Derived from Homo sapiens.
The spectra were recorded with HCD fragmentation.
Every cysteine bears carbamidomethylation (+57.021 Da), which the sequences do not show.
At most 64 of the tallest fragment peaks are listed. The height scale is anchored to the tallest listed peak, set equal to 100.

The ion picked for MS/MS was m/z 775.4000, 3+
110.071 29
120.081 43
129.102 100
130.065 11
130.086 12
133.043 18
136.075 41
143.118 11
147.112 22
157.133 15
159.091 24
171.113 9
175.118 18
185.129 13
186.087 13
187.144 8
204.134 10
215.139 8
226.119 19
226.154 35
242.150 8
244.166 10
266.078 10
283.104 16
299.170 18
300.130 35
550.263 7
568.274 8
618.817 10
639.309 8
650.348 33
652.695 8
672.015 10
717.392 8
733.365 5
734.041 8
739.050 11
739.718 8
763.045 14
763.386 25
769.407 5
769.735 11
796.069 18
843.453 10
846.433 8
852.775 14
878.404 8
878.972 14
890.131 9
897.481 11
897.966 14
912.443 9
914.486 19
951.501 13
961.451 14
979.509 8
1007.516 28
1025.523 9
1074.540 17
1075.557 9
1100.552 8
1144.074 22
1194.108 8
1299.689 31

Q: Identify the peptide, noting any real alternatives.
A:
- (pyro)-QAADKAACLLPKLDELRDEGK	very high

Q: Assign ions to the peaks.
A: 129.102 -> y(1)-18, 650.348 -> y(11)(2+), 1299.689 -> y(11), 147.112 -> y(1), 914.486 -> y(16)(2+), 226.119 -> a(3), 133.043 -> imm. C(cam), 1074.540 -> y(9), 961.451 -> y(8), 878.972 -> y(15)(2+), 130.086 -> y(1)-17, 769.735 -> parent-17(3+), 204.134 -> y(2), 843.453 -> y(14)(2+), 1025.523 -> b(10), 846.433 -> y(7), 717.392 -> y(6), 639.309 -> b(7), 568.274 -> b(6), 550.263 -> b(6)-18, 769.407 -> parent-18(3+)

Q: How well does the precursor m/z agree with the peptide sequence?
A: Theory gives m/z 775.4020; the error is then -2.6 ppm.

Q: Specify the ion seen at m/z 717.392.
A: Identity of m/z 717.392: y(6) - the last 6 residues (LRDEGK), charge 1+.

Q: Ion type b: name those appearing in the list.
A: b6, b7 and b10.

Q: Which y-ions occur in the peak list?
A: y1, y2, y6, y7, y8, y9, y11, y14, y15 and y16.